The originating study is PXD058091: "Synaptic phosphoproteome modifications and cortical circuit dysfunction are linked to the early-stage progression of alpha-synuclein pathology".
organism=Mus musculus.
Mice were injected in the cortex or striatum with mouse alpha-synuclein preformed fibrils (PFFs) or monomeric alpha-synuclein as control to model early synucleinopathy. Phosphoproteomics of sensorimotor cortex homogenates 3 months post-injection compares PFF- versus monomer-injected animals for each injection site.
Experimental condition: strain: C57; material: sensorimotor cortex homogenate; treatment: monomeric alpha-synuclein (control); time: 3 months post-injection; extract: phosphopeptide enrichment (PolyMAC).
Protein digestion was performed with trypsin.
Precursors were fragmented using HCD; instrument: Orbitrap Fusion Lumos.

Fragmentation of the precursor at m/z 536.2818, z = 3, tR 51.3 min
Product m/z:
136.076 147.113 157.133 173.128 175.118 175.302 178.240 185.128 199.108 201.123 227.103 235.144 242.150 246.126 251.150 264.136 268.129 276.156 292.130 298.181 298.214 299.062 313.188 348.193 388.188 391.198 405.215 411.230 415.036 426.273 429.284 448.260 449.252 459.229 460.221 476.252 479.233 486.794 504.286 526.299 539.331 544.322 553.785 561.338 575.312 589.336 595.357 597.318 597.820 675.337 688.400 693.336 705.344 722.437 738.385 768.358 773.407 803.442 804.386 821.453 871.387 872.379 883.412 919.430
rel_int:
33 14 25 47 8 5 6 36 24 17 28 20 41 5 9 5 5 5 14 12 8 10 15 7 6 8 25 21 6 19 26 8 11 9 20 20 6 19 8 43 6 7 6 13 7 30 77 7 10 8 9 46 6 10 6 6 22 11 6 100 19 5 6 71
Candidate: LALQYVPEPS[+79.9663]PGKK
Match probability: 0.99
Modifications: phosphorylation on S10
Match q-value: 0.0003
Organism: Mus musculus
Observed mass: 1605.824 Da
Ions assigned:
* 136.076 = Y immonium
* 147.113 = y(1)
* 157.133 = a(2)
* 185.128 = b(2)
* 199.108 = int PE-CO
* 227.103 = int PE
* 242.150 = int LQ
* 264.136 = int QY-CO
* 292.130 = int QY
* 298.181 = y(6)-H3PO4++
* 298.214 = b(3)
* 313.188 = int ALQ
* 391.198 = int QYV
* 405.215 = int LQY
* 411.230 = y(8)-H3PO4++
* 426.273 = b(4)
* 429.284 = y(4)
* 460.221 = y(8)++
* 476.252 = int ALQY
* 504.286 = int LQYV
* 561.338 = a(5)
* 589.336 = b(5)
* 595.357 = y(6)-H3PO4
* 688.400 = b(6)
* 693.336 = y(6)
* 821.453 = y(8)-H3PO4
* 919.430 = y(8)